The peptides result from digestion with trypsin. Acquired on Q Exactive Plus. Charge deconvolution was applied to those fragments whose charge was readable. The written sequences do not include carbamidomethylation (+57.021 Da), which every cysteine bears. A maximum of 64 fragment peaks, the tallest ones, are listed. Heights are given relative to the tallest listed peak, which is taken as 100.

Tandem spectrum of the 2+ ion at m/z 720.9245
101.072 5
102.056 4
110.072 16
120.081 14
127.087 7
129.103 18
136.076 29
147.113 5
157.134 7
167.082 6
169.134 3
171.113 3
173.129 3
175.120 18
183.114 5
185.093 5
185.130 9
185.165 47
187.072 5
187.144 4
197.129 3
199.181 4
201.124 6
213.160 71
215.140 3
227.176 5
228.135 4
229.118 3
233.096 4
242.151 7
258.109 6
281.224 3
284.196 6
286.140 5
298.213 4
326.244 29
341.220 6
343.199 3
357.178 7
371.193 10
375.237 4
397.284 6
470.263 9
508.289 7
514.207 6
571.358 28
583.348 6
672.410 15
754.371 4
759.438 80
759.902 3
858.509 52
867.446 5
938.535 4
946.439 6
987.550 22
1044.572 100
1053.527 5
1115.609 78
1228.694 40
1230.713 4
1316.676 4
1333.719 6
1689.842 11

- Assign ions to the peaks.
  175.12 y1 | 375.24 y3 | 571.36 y5 | 672.41 y6 | 759.44 y7 | 858.51 y8 | 987.55 y9 | 1044.57 y10 | 1115.61 y11 | 1228.69 y12 | 213.16 b2 | 326.24 b3 | 397.28 b4 | 583.35 b6 | 185.17 a2 | 157.13 int LA-28 | 169.13 int PV-28 | 173.13 int VT-28 | 183.11 int VT-18 | 185.13 int LA | 187.07 int GE | 197.13 int PV | 199.18 int IL-28 | 201.12 int VT | 227.18 int IL | 229.12 int EV | 242.15 int LAG | 258.11 int AGE | 286.14 int GEV | 298.21 int ILA | 357.18 int AGEV | 371.19 int LAGE | 102.06 E immonium

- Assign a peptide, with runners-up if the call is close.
  VILAGEVSTPVTVR (almost certain, 99%)

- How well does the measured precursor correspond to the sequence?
  m/z calculated: 720.9247. Resulting error: -0.2 ppm.